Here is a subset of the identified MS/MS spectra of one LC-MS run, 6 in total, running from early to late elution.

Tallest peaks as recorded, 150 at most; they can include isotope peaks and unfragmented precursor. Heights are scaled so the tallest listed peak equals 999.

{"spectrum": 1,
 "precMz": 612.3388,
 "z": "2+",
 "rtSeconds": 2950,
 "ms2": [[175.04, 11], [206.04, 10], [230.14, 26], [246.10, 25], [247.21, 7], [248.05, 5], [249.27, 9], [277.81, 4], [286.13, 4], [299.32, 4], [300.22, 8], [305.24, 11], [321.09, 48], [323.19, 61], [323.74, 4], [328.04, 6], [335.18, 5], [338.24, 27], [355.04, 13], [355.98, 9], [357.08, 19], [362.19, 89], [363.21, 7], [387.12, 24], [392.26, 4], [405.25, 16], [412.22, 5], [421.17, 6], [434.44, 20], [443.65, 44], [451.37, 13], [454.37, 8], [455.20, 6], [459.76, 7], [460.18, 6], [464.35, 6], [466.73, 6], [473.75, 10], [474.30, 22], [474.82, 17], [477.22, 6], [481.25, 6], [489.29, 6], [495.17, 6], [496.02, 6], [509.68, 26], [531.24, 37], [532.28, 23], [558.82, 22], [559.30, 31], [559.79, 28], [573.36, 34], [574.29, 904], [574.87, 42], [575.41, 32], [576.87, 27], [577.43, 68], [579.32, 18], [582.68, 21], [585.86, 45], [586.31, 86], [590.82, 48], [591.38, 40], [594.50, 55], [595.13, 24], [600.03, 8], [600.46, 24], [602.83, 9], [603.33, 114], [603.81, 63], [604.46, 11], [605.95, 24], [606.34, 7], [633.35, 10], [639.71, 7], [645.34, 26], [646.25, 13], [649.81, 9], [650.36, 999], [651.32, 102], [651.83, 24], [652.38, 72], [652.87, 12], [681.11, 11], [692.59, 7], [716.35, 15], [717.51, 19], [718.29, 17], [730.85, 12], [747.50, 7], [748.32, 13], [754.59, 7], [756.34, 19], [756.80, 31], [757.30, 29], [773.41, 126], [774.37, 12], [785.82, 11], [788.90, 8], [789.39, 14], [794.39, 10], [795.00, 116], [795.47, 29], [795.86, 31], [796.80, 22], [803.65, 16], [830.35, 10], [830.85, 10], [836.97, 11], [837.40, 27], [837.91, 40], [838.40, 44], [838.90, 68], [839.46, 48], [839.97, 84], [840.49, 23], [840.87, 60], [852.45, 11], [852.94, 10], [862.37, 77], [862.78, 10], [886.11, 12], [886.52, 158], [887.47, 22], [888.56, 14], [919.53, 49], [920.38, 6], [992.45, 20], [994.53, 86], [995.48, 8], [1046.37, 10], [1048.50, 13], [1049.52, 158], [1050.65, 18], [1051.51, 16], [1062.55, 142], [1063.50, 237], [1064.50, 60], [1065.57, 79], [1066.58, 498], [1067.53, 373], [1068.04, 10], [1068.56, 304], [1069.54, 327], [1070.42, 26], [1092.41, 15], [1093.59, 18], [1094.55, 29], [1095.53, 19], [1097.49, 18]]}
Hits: {"(+304.21)-GPDAQLYR": 0.99}
Annotated peaks: 338.24 y(2) | 650.36 y(5) | 862.37 y(7) | 362.19 b(1) | 574.29 b(3) | 645.34 b(4) | 773.41 b(5) | 886.52 b(6) | 1049.52 b(7) | 321.09 y(2)-NH3 | 603.33 parent-H2O++ | 363.21 b(1) M+1 | 646.25 b(4) M+1 | 651.32 y(5) M+1 | 774.37 b(5) M+1 | 887.47 b(6) M+1 | 1050.65 b(7) M+1

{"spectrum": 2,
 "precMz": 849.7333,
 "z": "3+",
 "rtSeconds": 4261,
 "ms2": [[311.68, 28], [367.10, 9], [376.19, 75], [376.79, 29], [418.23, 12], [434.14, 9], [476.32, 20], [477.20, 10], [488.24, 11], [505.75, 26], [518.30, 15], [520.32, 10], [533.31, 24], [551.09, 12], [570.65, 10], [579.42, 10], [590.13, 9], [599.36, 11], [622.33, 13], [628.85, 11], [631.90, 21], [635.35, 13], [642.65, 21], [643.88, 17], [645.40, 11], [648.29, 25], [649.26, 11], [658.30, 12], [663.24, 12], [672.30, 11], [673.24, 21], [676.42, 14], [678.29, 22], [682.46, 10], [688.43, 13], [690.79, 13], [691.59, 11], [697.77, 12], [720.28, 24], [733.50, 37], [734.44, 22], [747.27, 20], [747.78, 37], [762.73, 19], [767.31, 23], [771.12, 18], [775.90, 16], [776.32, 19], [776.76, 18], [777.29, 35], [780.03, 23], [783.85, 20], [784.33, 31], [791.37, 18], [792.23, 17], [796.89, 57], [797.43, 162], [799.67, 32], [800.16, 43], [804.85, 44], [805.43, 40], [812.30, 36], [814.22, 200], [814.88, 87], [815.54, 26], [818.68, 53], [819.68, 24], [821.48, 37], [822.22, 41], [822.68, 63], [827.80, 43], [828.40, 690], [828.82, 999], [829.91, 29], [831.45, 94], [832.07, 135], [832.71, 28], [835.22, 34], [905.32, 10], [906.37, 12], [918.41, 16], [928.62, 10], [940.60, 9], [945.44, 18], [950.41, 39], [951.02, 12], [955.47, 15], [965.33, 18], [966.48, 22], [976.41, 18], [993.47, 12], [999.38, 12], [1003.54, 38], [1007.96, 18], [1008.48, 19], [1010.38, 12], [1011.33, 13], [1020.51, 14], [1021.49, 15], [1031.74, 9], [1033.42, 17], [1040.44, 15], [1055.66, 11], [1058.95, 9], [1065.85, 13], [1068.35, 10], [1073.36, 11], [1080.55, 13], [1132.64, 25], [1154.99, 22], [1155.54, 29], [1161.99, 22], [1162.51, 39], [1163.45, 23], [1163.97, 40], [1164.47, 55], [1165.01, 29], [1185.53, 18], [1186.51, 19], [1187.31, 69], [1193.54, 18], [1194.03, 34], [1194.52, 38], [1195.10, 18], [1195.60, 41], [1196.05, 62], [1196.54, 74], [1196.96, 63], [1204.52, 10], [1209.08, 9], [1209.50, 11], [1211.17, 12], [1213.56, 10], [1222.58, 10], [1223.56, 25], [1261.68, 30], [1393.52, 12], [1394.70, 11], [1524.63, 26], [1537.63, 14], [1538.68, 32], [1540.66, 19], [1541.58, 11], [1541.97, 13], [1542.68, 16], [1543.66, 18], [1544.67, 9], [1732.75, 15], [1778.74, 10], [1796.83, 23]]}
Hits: {"(+304.21)-LDDELLEEM(+15.99)ESGDESGFRR": 0.90}
Annotated peaks: 311.68 y(5)++ | 376.19 y(6)++ | 505.75 y(9)++ | 950.41 y(16)++ | 533.31 b(2) | 648.29 b(3) | 777.29 b(4) | 1003.54 b(6) | 1132.64 b(7) | 1261.68 b(8) | 1796.83 b(13) | 1187.31 b(18)++ | 832.07 b(12)-H2O++ | 649.26 b(3) M+1

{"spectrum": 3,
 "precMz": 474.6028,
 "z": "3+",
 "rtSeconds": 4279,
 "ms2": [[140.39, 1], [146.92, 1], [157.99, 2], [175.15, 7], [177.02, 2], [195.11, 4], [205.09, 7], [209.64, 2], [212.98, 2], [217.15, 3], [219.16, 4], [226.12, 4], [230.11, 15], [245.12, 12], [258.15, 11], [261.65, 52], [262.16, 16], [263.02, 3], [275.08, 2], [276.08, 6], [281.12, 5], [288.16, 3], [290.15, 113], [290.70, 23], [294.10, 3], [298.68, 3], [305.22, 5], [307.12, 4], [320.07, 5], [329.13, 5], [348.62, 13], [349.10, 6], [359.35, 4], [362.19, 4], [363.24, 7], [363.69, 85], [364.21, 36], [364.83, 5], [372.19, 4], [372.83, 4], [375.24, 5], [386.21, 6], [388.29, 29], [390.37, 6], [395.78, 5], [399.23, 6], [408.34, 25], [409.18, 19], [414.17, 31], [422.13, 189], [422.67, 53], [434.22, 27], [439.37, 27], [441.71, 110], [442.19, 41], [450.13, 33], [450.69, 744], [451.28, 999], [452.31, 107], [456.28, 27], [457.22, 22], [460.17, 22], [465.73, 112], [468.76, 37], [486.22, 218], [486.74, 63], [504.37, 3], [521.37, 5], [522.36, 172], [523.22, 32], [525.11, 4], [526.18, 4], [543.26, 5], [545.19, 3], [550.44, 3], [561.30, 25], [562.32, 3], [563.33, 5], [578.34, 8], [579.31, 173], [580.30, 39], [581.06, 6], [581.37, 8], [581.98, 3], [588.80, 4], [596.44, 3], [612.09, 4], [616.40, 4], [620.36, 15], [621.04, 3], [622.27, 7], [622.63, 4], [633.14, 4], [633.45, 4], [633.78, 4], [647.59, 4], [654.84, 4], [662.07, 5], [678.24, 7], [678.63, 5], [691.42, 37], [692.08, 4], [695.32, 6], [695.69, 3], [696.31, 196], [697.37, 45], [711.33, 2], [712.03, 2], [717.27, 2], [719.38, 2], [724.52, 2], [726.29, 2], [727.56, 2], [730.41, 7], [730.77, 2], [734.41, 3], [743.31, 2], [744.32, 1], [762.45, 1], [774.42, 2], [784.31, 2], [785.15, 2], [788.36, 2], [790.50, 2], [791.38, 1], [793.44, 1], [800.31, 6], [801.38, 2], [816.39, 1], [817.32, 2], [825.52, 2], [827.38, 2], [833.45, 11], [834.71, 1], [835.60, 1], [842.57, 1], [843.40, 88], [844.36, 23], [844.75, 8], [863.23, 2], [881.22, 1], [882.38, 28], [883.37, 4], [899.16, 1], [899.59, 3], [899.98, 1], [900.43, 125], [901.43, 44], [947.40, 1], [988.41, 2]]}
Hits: {"(+304.21)-EFDFGAK(+304.21)": 0.99}
Annotated peaks: 451.28 y(1) | 522.36 y(2) | 261.65 y(2)++ | 579.31 y(3) | 290.15 y(3)++ | 363.69 y(4)++ | 696.31 b(3) | 843.40 b(4) | 422.13 b(4)++ | 900.43 b(5) | 450.69 b(5)++ | 561.30 y(3)-H2O | 882.38 b(5)-H2O | 441.71 b(5)-H2O++ | 452.31 y(1) M+1 | 523.22 y(2) M+1 | 562.32 y(3)-H2O M+1 | 580.30 y(3) M+1 | 697.37 b(3) M+1 | 844.36 b(4) M+1 | 883.37 b(5)-H2O M+1 | 901.43 b(5) M+1

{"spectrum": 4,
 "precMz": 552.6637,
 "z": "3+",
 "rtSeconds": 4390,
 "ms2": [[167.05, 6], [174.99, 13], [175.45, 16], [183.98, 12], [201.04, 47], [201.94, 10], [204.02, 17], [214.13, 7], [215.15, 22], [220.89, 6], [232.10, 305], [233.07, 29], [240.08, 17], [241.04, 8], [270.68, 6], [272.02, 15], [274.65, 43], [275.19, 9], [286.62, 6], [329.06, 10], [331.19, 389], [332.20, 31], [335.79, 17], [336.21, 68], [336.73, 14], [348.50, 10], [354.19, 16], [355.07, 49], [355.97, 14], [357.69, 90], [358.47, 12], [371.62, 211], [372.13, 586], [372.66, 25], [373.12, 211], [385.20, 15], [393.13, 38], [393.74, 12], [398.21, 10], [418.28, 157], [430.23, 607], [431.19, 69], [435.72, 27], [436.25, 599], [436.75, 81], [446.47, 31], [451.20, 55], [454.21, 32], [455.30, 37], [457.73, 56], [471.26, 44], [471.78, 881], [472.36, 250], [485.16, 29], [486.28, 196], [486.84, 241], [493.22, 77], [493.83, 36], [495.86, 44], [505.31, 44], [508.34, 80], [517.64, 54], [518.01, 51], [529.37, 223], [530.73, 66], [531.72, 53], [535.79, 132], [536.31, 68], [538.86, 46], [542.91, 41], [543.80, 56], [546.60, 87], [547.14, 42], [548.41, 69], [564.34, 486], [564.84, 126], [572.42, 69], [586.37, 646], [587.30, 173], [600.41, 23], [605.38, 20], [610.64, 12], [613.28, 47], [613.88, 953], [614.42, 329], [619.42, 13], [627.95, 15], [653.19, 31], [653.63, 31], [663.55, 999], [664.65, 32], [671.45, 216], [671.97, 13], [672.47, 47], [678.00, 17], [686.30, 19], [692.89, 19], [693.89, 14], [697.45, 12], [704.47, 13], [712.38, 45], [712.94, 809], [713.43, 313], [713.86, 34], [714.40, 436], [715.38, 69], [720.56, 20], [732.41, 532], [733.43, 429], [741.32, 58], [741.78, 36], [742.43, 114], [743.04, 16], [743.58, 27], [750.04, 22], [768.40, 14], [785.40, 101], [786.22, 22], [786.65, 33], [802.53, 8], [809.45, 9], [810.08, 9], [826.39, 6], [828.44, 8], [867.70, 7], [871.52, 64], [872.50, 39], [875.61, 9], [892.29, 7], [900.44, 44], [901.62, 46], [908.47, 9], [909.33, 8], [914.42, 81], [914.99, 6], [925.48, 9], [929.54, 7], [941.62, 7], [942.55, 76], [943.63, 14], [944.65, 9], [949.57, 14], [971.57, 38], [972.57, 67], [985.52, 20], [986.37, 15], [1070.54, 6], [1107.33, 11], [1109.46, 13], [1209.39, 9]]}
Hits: {"(+304.21)-LPGVAEAQGVVVGR": 0.99}
Annotated peaks: 232.10 y(2) | 331.19 y(3) | 430.23 y(4) | 529.37 y(5) | 586.37 y(6) | 714.40 y(7) | 357.69 y(7)++ | 785.40 y(8) | 914.42 y(9) | 457.73 y(9)++ | 493.22 y(10)++ | 542.91 y(11)++ | 418.28 b(1) | 572.42 b(3) | 671.45 b(4) | 742.43 b(5) | 871.52 b(6) | 436.25 b(6)++ | 942.55 b(7) | 471.78 b(7)++ | 535.79 b(8)++ | 564.34 b(9)++ | 613.88 b(10)++ | 663.55 b(11)++ | 712.94 b(12)++ | 215.15 y(2)-NH3 | 732.41 b(13)-H2O++ | 546.60 parent-H2O+++ | 431.19 y(4) M+1 | 587.30 y(6) M+1 | 715.38 y(7) M+1 | 786.22 y(8) M+1 | 872.50 b(6) M+1 | 943.63 b(7) M+1

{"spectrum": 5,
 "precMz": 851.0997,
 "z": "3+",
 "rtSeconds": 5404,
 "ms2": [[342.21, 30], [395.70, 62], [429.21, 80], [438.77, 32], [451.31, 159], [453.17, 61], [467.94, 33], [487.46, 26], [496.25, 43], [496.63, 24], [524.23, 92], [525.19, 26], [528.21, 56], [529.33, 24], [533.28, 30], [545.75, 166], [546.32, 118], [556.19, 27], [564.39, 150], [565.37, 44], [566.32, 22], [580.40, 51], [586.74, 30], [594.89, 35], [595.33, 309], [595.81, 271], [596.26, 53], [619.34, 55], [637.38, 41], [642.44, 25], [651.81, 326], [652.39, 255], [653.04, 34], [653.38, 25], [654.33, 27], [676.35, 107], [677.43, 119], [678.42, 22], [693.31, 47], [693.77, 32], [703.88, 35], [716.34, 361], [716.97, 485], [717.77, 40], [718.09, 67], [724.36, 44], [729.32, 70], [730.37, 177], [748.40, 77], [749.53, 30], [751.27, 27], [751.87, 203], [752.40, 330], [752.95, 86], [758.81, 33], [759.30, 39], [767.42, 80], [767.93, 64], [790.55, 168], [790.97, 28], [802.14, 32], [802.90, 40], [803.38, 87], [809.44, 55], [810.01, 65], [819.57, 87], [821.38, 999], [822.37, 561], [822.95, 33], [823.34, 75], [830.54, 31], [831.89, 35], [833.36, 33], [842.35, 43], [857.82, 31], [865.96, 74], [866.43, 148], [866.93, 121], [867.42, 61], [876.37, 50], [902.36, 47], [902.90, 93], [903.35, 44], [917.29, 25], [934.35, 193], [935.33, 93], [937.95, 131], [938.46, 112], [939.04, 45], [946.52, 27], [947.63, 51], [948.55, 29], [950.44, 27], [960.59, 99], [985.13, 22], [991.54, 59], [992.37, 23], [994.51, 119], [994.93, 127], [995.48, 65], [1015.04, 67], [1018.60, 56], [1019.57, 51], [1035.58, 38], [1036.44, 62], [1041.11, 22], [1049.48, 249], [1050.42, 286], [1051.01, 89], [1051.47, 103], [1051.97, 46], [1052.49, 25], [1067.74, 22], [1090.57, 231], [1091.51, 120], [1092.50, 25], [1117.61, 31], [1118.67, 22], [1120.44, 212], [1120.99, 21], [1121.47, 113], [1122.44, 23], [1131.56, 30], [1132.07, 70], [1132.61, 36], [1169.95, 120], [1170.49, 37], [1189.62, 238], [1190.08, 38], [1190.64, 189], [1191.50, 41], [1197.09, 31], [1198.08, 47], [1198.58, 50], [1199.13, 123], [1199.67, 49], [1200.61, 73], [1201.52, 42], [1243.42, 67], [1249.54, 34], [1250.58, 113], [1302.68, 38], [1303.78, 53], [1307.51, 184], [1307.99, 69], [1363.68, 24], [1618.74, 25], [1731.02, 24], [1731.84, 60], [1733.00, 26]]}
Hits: {"(+304.21)-DQASGLDVVLEADLPAEAYDR": 0.99}
Annotated peaks: 453.17 y(3) | 524.23 y(4) | 724.36 y(6) | 821.38 y(7) | 934.35 y(8) | 1049.48 y(9) | 1120.44 y(10) | 1249.54 y(11) | 619.34 b(3) | 876.37 b(6) | 991.54 b(7) | 1090.57 b(8) | 545.75 b(8)++ | 1189.62 b(9) | 595.33 b(9)++ | 1302.68 b(10) | 651.81 b(10)++ | 716.34 b(11)++ | 752.40 b(12)++ | 866.43 b(14)++ | 1050.42 b(18)++ | 803.38 y(7)-H2O | 525.19 y(4) M+1 | 822.37 y(7) M+1 | 935.33 y(8) M+1 | 992.37 b(7) M+1 | 1091.51 b(8) M+1

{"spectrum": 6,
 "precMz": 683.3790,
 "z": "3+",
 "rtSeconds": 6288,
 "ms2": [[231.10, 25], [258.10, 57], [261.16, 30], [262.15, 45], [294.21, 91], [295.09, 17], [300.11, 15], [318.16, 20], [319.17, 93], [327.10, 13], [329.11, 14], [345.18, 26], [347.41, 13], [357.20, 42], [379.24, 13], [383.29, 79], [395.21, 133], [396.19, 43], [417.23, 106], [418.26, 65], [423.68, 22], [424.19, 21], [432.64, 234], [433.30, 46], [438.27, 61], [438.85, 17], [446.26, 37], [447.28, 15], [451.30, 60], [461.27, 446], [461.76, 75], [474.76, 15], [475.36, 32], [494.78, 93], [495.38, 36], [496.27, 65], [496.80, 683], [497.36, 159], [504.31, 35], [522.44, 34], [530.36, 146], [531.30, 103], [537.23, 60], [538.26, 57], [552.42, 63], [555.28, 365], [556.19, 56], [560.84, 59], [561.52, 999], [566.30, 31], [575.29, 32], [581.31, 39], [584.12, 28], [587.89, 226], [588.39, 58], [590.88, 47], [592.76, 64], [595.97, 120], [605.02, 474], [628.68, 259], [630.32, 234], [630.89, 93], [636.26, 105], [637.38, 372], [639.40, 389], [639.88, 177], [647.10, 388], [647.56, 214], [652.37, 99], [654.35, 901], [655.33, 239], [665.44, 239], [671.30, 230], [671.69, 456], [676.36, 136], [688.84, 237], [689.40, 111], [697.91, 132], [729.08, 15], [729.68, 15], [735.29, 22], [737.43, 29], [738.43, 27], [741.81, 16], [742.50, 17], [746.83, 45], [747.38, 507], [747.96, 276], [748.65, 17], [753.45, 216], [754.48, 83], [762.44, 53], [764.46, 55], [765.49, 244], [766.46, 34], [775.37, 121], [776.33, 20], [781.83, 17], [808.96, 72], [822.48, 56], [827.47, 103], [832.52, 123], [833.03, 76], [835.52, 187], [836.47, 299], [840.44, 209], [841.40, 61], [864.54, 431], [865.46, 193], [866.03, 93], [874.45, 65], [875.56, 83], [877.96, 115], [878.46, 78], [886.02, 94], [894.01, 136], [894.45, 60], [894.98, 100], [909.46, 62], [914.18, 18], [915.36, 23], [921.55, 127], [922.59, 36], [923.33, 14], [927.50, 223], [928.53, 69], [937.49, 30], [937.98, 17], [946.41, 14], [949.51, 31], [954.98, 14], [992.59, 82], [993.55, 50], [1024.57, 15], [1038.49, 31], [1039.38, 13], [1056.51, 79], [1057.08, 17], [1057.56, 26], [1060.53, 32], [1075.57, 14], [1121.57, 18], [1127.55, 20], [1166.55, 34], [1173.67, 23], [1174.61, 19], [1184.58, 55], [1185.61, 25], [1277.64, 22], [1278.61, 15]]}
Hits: {"(+304.21)-TADGLIIDAVVDELGSR": 0.90}
Annotated peaks: 262.15 y(2) | 319.17 y(3) | 561.52 y(5) | 676.36 y(6) | 775.37 y(7) | 874.45 y(8) | 1060.53 y(10) | 1173.67 y(11) | 762.44 b(5) | 875.56 b(6) | 637.38 b(10)++ | 894.01 b(15)++ | 776.33 y(7) M+1

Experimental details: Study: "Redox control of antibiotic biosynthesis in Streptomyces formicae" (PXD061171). The specimen is from Streptomyces formicae. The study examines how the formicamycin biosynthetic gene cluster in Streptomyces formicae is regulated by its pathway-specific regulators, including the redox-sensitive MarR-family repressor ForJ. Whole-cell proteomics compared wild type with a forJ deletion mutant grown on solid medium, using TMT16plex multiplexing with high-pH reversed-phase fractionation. Sample conditions: material: whole-cell biomass; medium: SFM agar; time: 5 days growth. Digested with trypsin. Spectra were acquired by CID fragmentation; the instrument was Orbitrap Eclipse. Low-resolution MS/MS; allow 0.5 m/z on fragment masses.